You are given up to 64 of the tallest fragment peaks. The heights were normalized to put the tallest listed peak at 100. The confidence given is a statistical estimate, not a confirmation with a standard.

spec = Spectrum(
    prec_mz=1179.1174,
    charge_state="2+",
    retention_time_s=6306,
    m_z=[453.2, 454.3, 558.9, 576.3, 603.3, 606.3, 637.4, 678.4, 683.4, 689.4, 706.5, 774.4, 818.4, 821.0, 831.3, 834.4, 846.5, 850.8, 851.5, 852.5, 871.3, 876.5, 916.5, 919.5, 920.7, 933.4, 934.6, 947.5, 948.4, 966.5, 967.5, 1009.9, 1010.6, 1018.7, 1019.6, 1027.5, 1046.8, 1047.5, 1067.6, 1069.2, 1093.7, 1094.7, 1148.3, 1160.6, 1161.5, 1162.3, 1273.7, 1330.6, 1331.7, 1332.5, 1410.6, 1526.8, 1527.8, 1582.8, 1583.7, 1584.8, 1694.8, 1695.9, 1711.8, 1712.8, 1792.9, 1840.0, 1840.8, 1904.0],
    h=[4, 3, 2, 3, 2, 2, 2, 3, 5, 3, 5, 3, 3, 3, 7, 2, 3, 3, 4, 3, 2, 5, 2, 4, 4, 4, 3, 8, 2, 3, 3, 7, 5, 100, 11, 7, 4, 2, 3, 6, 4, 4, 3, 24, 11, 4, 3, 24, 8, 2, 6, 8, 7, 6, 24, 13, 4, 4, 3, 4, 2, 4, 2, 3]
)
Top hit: (+57.02)-YTPVQQGPVGINVTYGGDPIPK [0.85]
Formula: C107H165N27O33
Monoisotopic mass: 2356.2063 Da
Mass error: +5.9 ppm
Explained intensity: 71%
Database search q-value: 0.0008
Observed mass: 2356.220 Da
Residues whose order the peaks leave open: P3-V4, P8-V9, N12-V13, G16-D18, P19-K22
Explained peaks: y4 = 454.3; y7 +GGD = 683.4; y8 +Y = 846.5; y9 +T = 947.5; y11 +NV = 1160.6; y12 +I = 1273.7; y12 2+ = 637.4; y13 +G = 1330.6; y15 +PV = 1526.8; y16 +G = 1583.7; y17 +Q = 1711.8; y18 +Q = 1840.0; y20 2+ +PV = 1018.7; y21 2+ +T = 1069.2; b6 = 774.4; b7 +G = 831.3; b9 +PV = 1027.5; b13 = 1410.6; b18 = 1904.0; y17-NH3 = 1694.8; b9-NH3 = 1010.6; b10-NH3 = 1067.6; y9 M+1 = 948.4; y11 M+1 = 1161.5; y13 M+1 = 1331.7; y15 M+1 = 1527.8; y16 M+1 = 1584.8; y17-NH3 M+1 = 1695.9; y18 M+1 = 1840.8

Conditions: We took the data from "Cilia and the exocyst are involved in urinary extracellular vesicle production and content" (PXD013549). Sample origin: Canis lupus familiaris. Digestion enzyme: trypsin. Mass spectrometer used: LTQ Orbitrap Elite. Fragments were measured at unit resolution, so match them within 0.5 m/z.